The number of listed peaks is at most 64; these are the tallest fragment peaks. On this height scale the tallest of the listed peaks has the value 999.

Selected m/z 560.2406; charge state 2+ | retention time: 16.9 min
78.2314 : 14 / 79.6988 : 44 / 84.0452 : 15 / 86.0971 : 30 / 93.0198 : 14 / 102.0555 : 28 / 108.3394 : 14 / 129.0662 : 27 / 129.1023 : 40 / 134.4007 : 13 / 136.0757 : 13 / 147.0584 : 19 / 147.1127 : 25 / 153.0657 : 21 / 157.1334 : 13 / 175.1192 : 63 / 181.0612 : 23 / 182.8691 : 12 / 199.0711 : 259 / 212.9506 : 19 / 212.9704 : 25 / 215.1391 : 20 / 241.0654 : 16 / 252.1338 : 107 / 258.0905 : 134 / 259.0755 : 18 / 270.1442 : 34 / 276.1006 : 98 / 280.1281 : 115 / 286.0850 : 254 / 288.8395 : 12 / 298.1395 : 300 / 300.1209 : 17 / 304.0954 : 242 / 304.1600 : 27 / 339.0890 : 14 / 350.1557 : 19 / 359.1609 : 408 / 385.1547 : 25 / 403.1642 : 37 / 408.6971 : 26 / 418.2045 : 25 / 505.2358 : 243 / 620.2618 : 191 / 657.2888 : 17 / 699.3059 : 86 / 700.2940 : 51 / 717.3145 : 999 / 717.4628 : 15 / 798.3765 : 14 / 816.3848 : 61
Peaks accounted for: 717.3145 is y6, 359.1609 is y6²⁺, 286.0850 is b2-H2O, 505.2358 is y4, 304.0954 is b2, 620.2618 is y5, 276.1006 is a2, 699.3059 is y6-H2O, 175.1192 is y1, 816.3848 is y7, 700.2940 is y6-NH3, 403.1642 is b3, 102.0555 is a1, 304.1600 is y2, 408.6971 is y7²⁺, 418.2045 is y3, 385.1547 is b3-H2O, 350.1557 is y6-H2O²⁺, 300.1209 is int. PN(deam)S, 84.0452 is imm E-H2O, 798.3765 is y7-H2O
Suggested sequence: EC(pam)VPN(deam)SNER (secure)
Molecular formula: C43H70N14O19S; Precursor mass error: +0.4 ppm; Matched intensity: 67%; Cleavages seen: 7 of 8; Neutral mass: 1118.467 Da

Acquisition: Material from Bos taurus was analysed. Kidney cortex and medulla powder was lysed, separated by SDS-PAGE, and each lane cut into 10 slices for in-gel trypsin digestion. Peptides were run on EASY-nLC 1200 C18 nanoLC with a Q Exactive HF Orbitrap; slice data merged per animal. Conditions of this sample: strain: German Holstein; material: kidney cortex and medulla; medium: total mixed ration, 15% crude protein. Enzyme used for proteolysis: trypsin. Spectra from Q Exactive HF.